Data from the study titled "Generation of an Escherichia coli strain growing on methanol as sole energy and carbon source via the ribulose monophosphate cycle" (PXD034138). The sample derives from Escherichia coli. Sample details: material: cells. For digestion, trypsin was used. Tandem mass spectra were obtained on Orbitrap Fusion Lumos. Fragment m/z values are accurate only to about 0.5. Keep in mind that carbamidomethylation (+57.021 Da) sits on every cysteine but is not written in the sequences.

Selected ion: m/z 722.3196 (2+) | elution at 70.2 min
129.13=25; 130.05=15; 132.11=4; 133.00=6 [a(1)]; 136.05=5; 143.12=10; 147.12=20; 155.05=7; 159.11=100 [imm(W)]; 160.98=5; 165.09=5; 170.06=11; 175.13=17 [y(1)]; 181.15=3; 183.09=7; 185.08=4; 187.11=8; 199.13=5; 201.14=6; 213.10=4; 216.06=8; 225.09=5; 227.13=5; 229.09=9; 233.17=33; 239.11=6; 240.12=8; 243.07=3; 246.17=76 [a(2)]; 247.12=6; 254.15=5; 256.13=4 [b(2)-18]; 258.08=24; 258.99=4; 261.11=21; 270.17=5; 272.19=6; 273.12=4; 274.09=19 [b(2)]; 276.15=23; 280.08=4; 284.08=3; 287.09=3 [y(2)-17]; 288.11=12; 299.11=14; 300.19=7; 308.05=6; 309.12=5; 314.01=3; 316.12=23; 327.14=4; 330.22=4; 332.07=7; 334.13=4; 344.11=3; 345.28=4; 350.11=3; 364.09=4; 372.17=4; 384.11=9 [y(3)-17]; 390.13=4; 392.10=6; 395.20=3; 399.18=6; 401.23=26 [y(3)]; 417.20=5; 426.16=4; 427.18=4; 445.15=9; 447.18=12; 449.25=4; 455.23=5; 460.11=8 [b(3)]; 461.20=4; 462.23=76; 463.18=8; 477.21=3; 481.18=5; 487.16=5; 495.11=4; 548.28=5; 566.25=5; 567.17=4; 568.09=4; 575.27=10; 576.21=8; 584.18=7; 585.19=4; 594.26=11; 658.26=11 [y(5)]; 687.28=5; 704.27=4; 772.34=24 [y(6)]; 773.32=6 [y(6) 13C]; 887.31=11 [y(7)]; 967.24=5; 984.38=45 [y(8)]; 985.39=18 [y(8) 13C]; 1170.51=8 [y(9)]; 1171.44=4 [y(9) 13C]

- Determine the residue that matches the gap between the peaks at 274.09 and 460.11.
  Measured gap 186.02 versus residue mass 186.08: a match to tryptophan (W).

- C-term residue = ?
  Arginine (R)

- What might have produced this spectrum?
  CLWPDNQEPER
Posterior probability: 99%